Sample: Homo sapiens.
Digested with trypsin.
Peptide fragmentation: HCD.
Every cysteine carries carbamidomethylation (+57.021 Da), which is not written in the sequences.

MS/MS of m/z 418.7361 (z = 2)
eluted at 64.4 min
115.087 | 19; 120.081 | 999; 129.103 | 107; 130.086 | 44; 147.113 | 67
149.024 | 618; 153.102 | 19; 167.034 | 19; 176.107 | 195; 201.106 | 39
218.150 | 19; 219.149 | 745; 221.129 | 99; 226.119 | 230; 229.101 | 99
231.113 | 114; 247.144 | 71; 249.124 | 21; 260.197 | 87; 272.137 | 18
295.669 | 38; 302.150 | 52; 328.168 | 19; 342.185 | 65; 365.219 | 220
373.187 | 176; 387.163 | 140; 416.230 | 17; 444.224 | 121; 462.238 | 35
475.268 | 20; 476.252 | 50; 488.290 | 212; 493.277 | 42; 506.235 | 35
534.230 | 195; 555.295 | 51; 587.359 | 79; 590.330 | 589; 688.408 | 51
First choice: FVPQFAK
Posterior probability: 0.99
Modified residues: none
Molecular formula: C42H61N9O9
Monoisotopic mass: 835.4592 Da
Explained intensity: 61%
Cleavages seen: 5 of 6
Protein match: Break repair meiotic recombinase recruitment factor 1 (BRME1, Q0VDD7)
Precursor neutral mass: 835.458 Da
Stretches of unproven order: F1-V2
What each peak is:
m/z 120.081: imm(F)
m/z 129.103: y(1)-H2O
m/z 130.086: y(1)-NH3
m/z 147.113: y(1)
m/z 218.150: y(2)
m/z 219.149: a(2)
m/z 226.119: internal-PQ
m/z 247.144: b(2)
m/z 295.669: y(5)²⁺
m/z 365.219: y(3)
m/z 373.187: internal-PQF
m/z 444.224: internal-PQFA
m/z 475.268: y(4)-H2O
m/z 476.252: y(4)-NH3
m/z 493.277: y(4)
m/z 590.330: y(5)